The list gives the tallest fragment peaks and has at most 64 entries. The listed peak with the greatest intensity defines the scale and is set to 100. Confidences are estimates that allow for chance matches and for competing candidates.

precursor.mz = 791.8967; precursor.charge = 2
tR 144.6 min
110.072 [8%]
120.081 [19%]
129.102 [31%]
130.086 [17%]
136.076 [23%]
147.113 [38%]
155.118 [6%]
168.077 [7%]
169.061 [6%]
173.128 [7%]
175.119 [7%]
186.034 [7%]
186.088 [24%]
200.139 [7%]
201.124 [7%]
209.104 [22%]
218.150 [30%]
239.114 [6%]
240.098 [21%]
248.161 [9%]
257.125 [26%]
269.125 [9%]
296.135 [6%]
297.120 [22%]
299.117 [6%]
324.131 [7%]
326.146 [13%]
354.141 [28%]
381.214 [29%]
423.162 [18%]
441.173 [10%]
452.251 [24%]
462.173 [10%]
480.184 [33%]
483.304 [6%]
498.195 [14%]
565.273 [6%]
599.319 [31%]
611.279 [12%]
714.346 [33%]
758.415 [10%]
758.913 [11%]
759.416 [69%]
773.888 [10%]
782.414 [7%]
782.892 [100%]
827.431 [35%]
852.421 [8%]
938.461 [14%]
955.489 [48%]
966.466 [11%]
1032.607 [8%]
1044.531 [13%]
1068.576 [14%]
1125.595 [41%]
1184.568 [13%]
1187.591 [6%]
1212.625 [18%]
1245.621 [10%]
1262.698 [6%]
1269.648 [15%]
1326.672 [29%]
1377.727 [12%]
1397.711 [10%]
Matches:
1. QGAGGSGLQLDFAYAK (99%)
Modified residues: none | Molecular formula: C70H107N19O23 | Monoisotopic mass: 1581.7787 Da | Precursor error: +0.1 ppm | Share of listed intensity explained: 71% | Protein's organism: Drosophila melanogaster | Neutral mass: 1581.779 Da | Stretches of unproven order: Q1-G2
Peak identities:
parent-H2O++ 782.892
y8 955.489
y10 1125.595
y1 147.113
y7 827.431
y6 714.346
y1-H2O 129.102
y5 599.319
y2 218.150
y13 1326.672
y3 381.214
b5-NH3 354.141
b3 257.125
y4 452.251
b2 186.088
imm Y 136.076
b4-NH3 297.120
b3-NH3 240.098
imm F 120.081
y11 1212.625
y1-NH3 130.086
y12 1269.648
b7-NH3 498.195
y9 1068.576
y8-NH3 938.461
b13-H2O 1184.568
b8-NH3 611.279
b11-H2O 966.466
b6-NH3 441.173
y14 1397.711
b10-NH3 852.421
y2-NH3 201.124
b2-H2O 168.077
y2-H2O 200.139
b4-H2O 296.135
b2-NH3 169.061
b3-H2O 239.114

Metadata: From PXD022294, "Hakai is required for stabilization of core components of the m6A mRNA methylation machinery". This sample is of Drosophila melanogaster origin. Recorded for this sample: strain: S2R+; material: cells; genotype: control knockdown (lacZ dsRNA). Digested with trypsin. Setup: Q Exactive Plus, HCD.